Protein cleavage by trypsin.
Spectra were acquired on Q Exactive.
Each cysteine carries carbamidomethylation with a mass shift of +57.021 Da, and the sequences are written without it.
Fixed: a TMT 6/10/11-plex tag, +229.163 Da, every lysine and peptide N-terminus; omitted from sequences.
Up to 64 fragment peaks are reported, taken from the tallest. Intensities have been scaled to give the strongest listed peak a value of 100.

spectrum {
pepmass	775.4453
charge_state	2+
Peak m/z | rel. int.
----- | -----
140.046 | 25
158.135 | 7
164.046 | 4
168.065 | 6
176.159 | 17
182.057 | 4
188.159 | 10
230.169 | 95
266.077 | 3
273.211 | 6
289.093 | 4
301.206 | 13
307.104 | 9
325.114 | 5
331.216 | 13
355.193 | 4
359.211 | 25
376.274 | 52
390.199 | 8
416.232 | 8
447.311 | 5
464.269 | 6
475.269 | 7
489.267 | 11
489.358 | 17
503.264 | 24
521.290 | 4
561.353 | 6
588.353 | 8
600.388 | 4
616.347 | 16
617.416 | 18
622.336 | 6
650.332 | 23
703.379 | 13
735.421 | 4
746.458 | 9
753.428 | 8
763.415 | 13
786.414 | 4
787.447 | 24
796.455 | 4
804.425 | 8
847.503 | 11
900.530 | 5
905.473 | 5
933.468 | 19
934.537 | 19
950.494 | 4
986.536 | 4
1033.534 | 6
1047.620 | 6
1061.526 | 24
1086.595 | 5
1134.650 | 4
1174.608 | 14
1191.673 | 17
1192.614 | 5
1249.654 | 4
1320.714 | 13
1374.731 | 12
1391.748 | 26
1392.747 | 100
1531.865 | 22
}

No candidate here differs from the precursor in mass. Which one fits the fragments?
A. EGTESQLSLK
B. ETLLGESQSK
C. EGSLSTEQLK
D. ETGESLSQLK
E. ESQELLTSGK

Final answer: C, EGSLSTEQLK. b and y ions with a match: 8 for A, 4 for B, 18 for C, 8 for D and 4 for E.

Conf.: high, 99%
Fragment matches:
230.169 → cleaved tag
376.274 → y1
359.211 → b1
1061.526 → b8
503.264 → b3
934.537 → y6
933.468 → b7
617.416 → y3
489.358 → y2
1191.673 → y9
616.347 → b4
1174.608 → b9
703.379 → b5
331.216 → a1
847.503 → y5
746.458 → y4
416.232 → b2
588.353 → a4
804.425 → b6
475.269 → a3
1033.534 → a8
1047.620 → y7
905.473 → a7
786.414 → b6-H2O
600.388 → y3-NH3
1134.650 → y8